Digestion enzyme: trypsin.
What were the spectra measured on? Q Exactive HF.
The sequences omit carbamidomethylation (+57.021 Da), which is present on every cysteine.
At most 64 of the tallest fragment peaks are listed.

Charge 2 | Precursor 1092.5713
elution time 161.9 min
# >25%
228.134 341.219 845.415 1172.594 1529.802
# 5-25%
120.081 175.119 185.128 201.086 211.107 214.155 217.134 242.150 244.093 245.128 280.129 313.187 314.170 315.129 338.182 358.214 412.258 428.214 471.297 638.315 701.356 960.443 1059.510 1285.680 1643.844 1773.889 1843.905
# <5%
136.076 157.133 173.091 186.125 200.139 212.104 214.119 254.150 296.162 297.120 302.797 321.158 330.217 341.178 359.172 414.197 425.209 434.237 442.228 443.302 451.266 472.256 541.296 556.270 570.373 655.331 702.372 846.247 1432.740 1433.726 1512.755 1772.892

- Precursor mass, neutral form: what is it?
  M = (m/z − 1.00728) × 2 = 2183.128 Da.

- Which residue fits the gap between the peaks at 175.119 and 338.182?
  Measured gap 163.063 versus residue mass 163.063: a match to tyrosine (Y).

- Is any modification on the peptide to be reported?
  No.

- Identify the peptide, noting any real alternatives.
  VQIAENPFILVDGSSYLYR
Conf.: very high
Other candidates: nothing close

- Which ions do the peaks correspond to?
  120.081 (immonium F), 136.076 (immonium Y), 157.133 (IA-CO internal), 173.091 (AE-CO internal), 175.119 (y1), 185.128 (IA internal), 200.139 (a2), 201.086 (AE internal), 211.107 (b2-NH3), 212.104 (NP internal), 214.155 (QI-CO internal), 217.134 (PF-CO internal), 228.134 (b2), 242.150 (QI internal), 244.093 (EN internal), 245.128 (PF internal), 296.162 (IAE-H2O internal), 297.120 (AEN-H2O internal), 313.187 (QIA internal), 314.170 (IAE internal), 315.129 (AEN internal), 321.158 (y2-NH3), 338.182 (y2), 341.219 (b3), 358.214 (PFI internal), 359.172 (NPF internal), 412.258 (b4), 428.214 (IAEN internal), 434.237 (y3-NH3), 442.228 (QIAE internal), 451.266 (y3), 471.297 (PFIL internal), 472.256 (NPFI internal), 541.296 (b5), 638.315 (b6-NH3), 701.356 (y5), 845.415 (y7), 960.443 (y8), 1059.510 (y9), 1172.594 (y10), 1285.680 (y11), 1432.740 (y12), 1529.802 (y13), 1643.844 (y14), 1772.892 (y15), 1773.889 (y15 iso1)

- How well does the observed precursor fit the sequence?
  By calculation the m/z is 1092.5704, which means an error of +0.8 ppm.

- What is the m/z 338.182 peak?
  The ion at m/z 338.182 is y2, corresponding to the last 2 residues (YR), charge 1+.

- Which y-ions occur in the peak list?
  y1, y2, y3, y5, y7, y8, y9, y10, y11, y12, y13, y14 and y15.

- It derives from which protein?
  DNA polymerase I (polA, B4EZ66, Proteus mirabilis), residues 2 to 20.